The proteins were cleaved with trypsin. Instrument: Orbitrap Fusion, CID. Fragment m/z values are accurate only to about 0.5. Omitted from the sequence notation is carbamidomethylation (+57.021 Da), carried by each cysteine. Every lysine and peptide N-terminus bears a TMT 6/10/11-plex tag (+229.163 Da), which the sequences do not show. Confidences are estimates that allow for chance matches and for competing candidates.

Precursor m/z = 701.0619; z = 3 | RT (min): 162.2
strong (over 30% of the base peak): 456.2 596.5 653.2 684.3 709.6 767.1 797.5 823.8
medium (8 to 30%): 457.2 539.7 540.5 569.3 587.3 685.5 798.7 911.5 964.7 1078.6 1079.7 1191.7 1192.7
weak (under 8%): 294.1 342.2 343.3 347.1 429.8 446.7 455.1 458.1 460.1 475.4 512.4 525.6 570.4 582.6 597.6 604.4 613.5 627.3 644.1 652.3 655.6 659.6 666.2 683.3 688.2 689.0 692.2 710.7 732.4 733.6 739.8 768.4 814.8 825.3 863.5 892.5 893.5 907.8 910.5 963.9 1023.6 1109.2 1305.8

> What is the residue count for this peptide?
The peptide has 17 residues.

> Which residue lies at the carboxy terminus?
Arginine, symbol R.

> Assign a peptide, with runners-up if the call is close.
LGGFQCGELLLDLPALR (confidence 0.99)

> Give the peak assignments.
| m/z | ion |
|---|---|
| 342.2 | y3-NH3+ |
| 456.2 | y4+ |
| 512.4 | y9++ |
| 539.7 | b8++ |
| 569.3 | y5+ |
| 570.4 | y5+ 13C |
| 587.3 | b9-H2O++ |
| 596.5 | b9++ |
| 604.4 | b4+ |
| 653.2 | b10++ |
| 684.3 | y6+ |
| 709.6 | b11++ |
| 732.4 | b5+ |
| 767.1 | b12++ |
| 797.5 | y7+ |
| 798.7 | y7+ 13C |
| 823.8 | b13++ |
| 892.5 | b6+ |
| 910.5 | y8+ |
| 963.9 | b16++ |
| 1023.6 | y9+ |
| 1078.6 | b8+ |
| 1079.7 | b8+ 13C |
| 1191.7 | b9+ or y11-H2O+ |

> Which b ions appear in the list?
b4, b5, b6, b8, b9, b10, b11, b12, b13 and b16.

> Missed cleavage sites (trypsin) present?
No, none.

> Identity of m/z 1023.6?
m/z 1023.6 is identified as y9+, representing the last 9 residues (LLLDLPALR), charge 1+.

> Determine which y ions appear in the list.
y4, y5, y6, y7, y8 and y9.